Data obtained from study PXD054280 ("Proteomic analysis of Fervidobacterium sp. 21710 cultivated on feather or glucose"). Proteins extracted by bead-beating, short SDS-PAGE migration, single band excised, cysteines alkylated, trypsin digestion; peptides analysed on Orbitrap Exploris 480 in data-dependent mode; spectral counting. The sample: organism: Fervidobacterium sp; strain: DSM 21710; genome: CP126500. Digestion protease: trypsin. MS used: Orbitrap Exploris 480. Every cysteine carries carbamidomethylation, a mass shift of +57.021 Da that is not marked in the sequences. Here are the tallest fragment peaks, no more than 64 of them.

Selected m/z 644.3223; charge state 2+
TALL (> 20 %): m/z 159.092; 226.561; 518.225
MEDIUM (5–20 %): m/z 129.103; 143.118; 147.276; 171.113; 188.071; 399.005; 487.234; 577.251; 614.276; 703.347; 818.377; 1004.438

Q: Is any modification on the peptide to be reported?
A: No modification to report.

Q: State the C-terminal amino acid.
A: W, tryptophan.

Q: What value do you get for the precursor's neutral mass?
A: The expression (m/z − 1.00728) × 2 evaluates to 1286.630 Da.

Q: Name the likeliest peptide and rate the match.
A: LGLWDGKPDTW
Match probability: 85%
Alternative assignments: IGLWDGKPDTW (confidence 10%)

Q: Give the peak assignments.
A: a2 (143.118); Imm-W (159.092); b2 (171.113); WDGK internal (487.234); y4 (518.225); y6 (703.347); y7 (818.377); y8 (1004.438)

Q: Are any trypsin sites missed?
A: Count: 0.

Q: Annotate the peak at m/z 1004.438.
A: m/z 1004.438 is due to y8, that is, the last 8 residues (WDGKPDTW), charge 1+.

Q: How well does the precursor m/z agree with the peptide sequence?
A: The theoretical m/z is 644.3220, which gives an error of +0.4 ppm.

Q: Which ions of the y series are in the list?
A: y4, y6, y7 and y8.